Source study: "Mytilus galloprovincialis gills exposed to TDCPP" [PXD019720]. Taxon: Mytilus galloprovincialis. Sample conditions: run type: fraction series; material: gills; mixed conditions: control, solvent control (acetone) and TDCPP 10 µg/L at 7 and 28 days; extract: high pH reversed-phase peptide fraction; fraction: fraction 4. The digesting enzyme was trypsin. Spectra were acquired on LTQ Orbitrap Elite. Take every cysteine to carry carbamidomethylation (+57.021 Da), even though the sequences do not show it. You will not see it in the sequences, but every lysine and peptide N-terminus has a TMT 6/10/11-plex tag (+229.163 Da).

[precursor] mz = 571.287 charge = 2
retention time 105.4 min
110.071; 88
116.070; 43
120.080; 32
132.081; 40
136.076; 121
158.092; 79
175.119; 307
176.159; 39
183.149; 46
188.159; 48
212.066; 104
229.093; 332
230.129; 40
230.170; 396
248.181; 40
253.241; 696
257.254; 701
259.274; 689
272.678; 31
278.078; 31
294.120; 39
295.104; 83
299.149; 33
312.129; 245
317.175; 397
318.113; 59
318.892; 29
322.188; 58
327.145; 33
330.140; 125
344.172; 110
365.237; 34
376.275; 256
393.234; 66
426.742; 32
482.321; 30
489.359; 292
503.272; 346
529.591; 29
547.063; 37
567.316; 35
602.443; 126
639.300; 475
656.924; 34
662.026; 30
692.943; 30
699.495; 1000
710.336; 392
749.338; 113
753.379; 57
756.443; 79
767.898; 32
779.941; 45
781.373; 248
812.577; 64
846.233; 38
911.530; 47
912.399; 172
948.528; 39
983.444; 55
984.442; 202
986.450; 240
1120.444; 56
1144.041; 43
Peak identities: {"136.08": "Y immonium", "158.09": "y1-NH3", "175.12": "y1", "230.17": "intact tag", "318.11": "internal MDA", "344.17": "y2-NH3", "365.24": "a1", "393.23": "b1", "503.27": "y4", "639.30": "b3", "710.34": "b4", "749.34": "y6", "753.38": "a5", "781.37": "b5"}
Candidates, best first:
1. YMDAAWR: 95%
Molecular formula: C49[13C]4H77N12[15N]O13S
Intensity explained: 28%
Bonds covered: 5 of 6
From protein: Protein FAM183A (MGAL_10B083064, A0A8B6HMQ7)
Location: 124-130
Measured neutral mass: 1140.559 Da